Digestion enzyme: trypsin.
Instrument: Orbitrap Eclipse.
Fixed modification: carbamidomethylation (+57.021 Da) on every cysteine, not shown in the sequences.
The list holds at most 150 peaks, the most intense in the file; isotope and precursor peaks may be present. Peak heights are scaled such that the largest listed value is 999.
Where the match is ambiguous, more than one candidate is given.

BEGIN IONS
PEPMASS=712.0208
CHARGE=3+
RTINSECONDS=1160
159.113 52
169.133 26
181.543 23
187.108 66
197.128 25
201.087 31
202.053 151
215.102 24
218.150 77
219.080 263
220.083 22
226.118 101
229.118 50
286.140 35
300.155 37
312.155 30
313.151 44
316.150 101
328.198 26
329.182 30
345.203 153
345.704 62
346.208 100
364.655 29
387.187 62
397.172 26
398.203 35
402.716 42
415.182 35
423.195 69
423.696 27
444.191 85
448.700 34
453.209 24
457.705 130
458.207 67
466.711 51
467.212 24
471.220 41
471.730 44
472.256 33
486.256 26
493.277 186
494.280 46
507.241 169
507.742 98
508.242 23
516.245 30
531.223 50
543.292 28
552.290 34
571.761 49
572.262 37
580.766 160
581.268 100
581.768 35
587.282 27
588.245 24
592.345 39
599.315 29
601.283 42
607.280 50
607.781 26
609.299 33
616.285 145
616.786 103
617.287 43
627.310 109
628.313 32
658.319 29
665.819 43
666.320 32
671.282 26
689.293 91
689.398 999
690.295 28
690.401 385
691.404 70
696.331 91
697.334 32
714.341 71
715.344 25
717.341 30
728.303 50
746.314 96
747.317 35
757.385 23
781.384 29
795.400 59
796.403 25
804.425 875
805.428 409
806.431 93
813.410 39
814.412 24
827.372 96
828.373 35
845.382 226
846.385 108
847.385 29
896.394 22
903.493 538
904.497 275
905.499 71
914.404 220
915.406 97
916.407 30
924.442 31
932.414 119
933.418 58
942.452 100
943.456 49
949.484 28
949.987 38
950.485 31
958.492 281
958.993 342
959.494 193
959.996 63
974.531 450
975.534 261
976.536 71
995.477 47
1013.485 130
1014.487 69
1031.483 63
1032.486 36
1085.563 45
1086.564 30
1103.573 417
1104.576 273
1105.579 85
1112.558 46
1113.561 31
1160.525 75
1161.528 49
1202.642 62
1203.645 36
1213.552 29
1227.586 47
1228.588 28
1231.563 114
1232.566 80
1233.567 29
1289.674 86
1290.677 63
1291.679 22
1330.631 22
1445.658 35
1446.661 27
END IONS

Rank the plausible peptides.
AM[Oxidation]PQSGTGVSVEAVDPVFQAK
How sure: 0.99
Other contenders: none found

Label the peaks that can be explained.
159.11	internal VS-CO
169.13	internal PV-CO
187.11	internal VS
197.13	internal PV
201.09	internal EA
215.10	internal VD
218.15	y(2)
219.08	b(2)
220.08	b(2) isotope
226.12	internal PQ
229.12	internal VE
286.14	internal AVD
300.16	internal VEA
312.16	internal VDP
313.15	internal PQS
316.15	internal SVE
328.20	y(3)-H2O
329.18	y(3)-NH3
345.20	y(6)++
345.70	y(6)++ isotope
387.19	internal SVEA
402.72	y(7)++
415.18	internal EAVD
444.19	b(4)
471.22	internal PQSGT
472.26	internal PVFQ
493.28	y(4)
494.28	y(4) isotope
531.22	b(5)
543.29	internal PVFQA
552.29	y(10)++
588.25	b(6)
592.35	y(5)
671.28	b(7)-H2O
689.29	b(7)
689.40	y(6)
690.30	b(7) isotope
690.40	y(6) isotope
691.40	y(6) 2nd isotope
728.30	b(8)-H2O
746.31	b(8)
747.32	b(8) isotope
781.38	b(9)-CH4SO
804.43	y(7)
805.43	y(7) isotope
806.43	y(7) 2nd isotope
827.37	b(9)-H2O
828.37	b(9)-H2O isotope
845.38	b(9)
846.39	b(9) isotope
847.39	b(9) 2nd isotope
903.49	y(8)
904.50	y(8) isotope
905.50	y(8) 2nd isotope
914.40	b(10)-H2O
915.41	b(10)-H2O isotope
916.41	b(10)-H2O 2nd isotope
932.41	b(10)
933.42	b(10) isotope
949.48	y(19)-H2O++
949.99	y(19)-NH3++
950.49	y(19)-NH3++ isotope
958.49	y(19)++
958.99	y(19)++ isotope
959.49	y(19)++ 2nd isotope
960.00	y(19)++ 3rd isotope
974.53	y(9)
975.53	y(9) isotope
976.54	y(9) 2nd isotope
1031.48	b(11)
1032.49	b(11) isotope
1085.56	y(10)-H2O
1086.56	y(10)-H2O isotope
1103.57	y(10)
1104.58	y(10) isotope
1105.58	y(10) 2nd isotope
1160.53	b(12)
1161.53	b(12) isotope
1202.64	y(11)
1203.65	y(11) isotope
1213.55	b(13)-H2O
1231.56	b(13)
1232.57	b(13) isotope
1233.57	b(13) 2nd isotope
1289.67	y(12)
1290.68	y(12) isotope
1291.68	y(12) 2nd isotope
1330.63	b(14)
1445.66	b(15)
1446.66	b(15) isotope

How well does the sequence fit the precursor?
The m/z should be 712.0210 in theory, so the error is -0.3 ppm.

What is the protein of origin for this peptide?
26S proteasome non-ATPase regulatory subunit 14 (PSMD14, O00487), residues 74 to 94.

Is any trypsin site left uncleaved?
Zero.

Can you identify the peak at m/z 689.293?
Identity of m/z 689.293: b(7) - the first 7 residues (AMPQSGT), charge 1+.